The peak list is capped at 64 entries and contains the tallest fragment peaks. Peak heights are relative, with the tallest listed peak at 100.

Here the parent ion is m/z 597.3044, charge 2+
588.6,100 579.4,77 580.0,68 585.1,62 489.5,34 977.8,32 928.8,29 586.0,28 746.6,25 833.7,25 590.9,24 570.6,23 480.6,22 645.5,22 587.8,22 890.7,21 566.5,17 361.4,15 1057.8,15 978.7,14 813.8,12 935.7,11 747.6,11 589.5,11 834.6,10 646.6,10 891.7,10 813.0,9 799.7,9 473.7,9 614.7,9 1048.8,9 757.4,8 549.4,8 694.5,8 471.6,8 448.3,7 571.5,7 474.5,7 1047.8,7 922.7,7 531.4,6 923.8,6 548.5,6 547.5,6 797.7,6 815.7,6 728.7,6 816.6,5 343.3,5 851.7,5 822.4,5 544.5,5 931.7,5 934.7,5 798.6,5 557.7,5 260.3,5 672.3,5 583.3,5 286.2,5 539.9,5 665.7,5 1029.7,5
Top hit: DTSGSTGNITLK
P(correct): 99%
Modified residues: none | Elemental formula: C48H84N14O21 | Bonds covered: 8 of 11 | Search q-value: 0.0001
Ions assigned: y_2 at 260.3, b_3-H2O at 286.2, b_4-H2O at 343.3, b_4 or y_3 at 361.4, b_5 at 448.3, y_4 at 474.5, y_10-H2O 2+ at 480.6, y_10 2+ at 489.5, b_6-H2O at 531.4, b_6 at 549.4, y_5-H2O at 570.6, y_6 at 645.5, y_6 isotope at 646.6, y_7-H2O at 728.7, y_7 at 746.6, y_7 isotope at 747.6, y_8 at 833.7, y_8 isotope at 834.6, y_9 at 890.7, y_9 isotope at 891.7, b_10 at 934.7, y_10 at 977.8, y_10 isotope at 978.7, b_11-H2O at 1029.7, b_11 at 1047.8

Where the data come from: Species: Selaginella moellendorffii. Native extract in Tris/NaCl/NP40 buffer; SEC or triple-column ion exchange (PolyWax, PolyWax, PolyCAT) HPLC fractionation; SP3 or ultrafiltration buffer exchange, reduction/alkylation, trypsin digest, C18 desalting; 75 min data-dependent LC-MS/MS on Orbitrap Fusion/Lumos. Digestion of the proteins employed trypsin. Recorded on Orbitrap Fusion Lumos. Low-resolution MS/MS; allow 0.5 m/z on fragment masses.